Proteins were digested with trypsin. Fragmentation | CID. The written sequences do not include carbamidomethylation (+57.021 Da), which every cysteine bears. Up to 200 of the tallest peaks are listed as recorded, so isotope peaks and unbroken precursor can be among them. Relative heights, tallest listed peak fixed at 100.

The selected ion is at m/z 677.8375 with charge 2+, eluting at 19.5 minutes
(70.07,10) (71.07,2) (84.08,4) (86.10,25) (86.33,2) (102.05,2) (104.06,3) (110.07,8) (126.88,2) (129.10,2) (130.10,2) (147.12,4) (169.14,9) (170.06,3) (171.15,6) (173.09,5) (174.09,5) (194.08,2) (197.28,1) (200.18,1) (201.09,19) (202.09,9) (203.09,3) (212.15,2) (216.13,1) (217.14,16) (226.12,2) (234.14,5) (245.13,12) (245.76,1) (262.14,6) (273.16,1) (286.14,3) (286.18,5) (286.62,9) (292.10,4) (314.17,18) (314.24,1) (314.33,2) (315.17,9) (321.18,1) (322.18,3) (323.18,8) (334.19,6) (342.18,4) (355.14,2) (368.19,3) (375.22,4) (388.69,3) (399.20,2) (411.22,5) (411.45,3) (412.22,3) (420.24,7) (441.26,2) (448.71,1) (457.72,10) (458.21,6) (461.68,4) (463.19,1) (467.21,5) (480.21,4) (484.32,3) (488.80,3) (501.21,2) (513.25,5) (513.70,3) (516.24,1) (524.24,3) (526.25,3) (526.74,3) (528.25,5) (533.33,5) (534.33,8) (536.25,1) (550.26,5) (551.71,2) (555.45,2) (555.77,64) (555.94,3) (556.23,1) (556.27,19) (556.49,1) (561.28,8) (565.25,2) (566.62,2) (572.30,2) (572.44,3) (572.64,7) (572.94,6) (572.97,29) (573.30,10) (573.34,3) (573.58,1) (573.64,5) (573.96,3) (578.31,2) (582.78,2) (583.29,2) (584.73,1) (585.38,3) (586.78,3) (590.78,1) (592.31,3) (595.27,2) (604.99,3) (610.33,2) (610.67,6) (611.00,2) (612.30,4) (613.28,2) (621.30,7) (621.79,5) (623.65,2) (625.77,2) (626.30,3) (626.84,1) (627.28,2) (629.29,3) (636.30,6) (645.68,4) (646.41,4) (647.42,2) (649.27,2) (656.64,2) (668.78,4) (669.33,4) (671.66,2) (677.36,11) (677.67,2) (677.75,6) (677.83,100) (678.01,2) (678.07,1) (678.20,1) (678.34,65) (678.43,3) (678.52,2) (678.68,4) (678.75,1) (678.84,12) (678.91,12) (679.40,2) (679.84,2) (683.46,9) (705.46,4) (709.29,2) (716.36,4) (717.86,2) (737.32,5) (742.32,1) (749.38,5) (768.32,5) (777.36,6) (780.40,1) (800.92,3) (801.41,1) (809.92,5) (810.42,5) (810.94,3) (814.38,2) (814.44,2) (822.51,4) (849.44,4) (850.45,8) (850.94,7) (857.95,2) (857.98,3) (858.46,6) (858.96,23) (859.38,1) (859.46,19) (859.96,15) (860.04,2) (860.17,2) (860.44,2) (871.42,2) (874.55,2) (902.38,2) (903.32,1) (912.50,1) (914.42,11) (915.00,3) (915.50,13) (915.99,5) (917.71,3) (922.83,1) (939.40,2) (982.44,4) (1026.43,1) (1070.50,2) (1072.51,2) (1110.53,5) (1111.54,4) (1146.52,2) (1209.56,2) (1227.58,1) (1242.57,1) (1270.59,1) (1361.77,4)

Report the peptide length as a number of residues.
A total of 12 residues.

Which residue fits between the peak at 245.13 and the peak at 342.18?
A residue mass of 97.05, that of proline (P), matches the observed gap of 97.05.

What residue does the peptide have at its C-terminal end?
Lysine (K).

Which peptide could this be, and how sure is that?
LMPVHTDADIDK
Estimated probability: 99%
Other candidates: n/a

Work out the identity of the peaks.
70.07 immonium P; 84.08 immonium K-NH3; 86.10 immonium L/I; 110.07 immonium H; 129.10 y1-H2O; 217.14 a2; 245.13 b2; 262.14 y2; 334.19 internal-PVH; 342.18 b3; 375.22 y3; 388.69 b7-H2O^2+; 441.26 b4; 448.71 y8-H2O^2+; 457.72 y8^2+; 550.26 internal-PVHTD; 555.77 y10^2+; 556.27 y10^2+ iso1; 561.28 y5; 578.31 b5; 612.30 y11-H2O^2+; 621.30 y11^2+; 669.33 precursor-NH3^2+; 677.83 precursor^2+; 777.36 y7; 914.42 y8; 1110.53 y10; 1111.54 y10 iso1

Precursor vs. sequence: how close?
The mass error is +0.4 ppm, as the calculated m/z is 677.8372.

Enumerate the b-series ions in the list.
b2, b3, b4 and b5.

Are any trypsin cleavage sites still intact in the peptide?
No site was missed.